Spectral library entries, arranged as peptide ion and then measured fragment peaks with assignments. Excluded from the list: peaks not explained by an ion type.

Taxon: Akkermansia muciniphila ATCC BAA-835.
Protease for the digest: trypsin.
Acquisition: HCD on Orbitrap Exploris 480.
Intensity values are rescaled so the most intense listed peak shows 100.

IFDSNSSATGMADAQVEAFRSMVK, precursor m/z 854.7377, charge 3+
120.0807	100	Imm-F
129.1021	63	y1-H2O
233.1646	99	a2
261.1599	39	b2
376.1894	25	b3
820.3975	34	y15++
838.4651	26	y7
870.9265	41	y16++
871.4294	61	y16++ isotope
906.4556	38	y17++
949.9614	49	y18++
967.4997	34	y8
993.4828	52	y19++
1050.5009	26	y20++
1066.5699	26	y9
1085.5133	18	y21-NH3++
1094.0179	35	y21++
1143.0219	24	y22-NH3++
1151.5303	63	y22++
1194.6426	17	y10
1225.0504	23	y23++
1265.6570	26	y11
1451.7236	20	y13
Confidence: secure

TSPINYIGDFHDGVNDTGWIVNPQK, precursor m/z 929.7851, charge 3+
110.0713	14	Imm-H
129.1021	18	y1-H2O
161.0919	30	a2
183.1491	81	int PI-CO
189.0870	20	b2
211.1440	38	int PI
226.1187	16	int PQ
268.1292	25	b3-H2O
325.1869	54	int PIN
372.2242	100	y3
469.2420	15	y4-NH3
486.2680	51	y4
488.2509	31	int PINY
585.3358	33	y5
698.4191	24	y6
840.4109	14	y15++
867.0965	22	y23+++
867.4260	42	y23+++ isotope
884.5079	12	y7
913.9468	27	y16++
941.5228	22	y8
999.9691	53	y18++
1042.5664	22	y9
1056.5212	51	y19++
1138.0497	30	y20++
1186.5608	18	y21-NH3++
1195.0676	71	y21++
1251.6129	14	y22++
1252.1044	25	y22++ isotope
1271.6422	23	y11
Confidence: secure